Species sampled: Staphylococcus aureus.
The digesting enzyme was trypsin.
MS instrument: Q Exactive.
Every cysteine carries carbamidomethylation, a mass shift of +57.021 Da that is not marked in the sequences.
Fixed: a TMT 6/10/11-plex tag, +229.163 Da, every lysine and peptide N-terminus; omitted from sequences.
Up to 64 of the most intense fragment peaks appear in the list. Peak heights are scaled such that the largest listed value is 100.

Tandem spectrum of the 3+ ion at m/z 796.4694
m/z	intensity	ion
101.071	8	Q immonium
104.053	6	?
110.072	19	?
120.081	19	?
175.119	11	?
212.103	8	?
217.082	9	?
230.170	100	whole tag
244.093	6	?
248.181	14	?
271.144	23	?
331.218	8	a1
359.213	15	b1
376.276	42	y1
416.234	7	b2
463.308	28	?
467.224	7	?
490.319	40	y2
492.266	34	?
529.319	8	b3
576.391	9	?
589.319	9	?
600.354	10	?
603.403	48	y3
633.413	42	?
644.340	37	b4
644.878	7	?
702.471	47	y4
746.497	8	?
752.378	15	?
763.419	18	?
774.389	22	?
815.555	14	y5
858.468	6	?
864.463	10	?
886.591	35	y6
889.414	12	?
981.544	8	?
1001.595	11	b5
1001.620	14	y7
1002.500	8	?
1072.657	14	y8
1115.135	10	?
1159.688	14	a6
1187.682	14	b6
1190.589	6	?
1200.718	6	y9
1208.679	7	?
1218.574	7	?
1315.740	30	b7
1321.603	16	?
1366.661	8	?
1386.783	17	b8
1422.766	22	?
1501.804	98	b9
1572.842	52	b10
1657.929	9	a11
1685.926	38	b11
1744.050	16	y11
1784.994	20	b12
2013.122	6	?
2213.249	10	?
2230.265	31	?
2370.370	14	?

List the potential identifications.
EGIDKWQADAIVLNK (confidence 99%)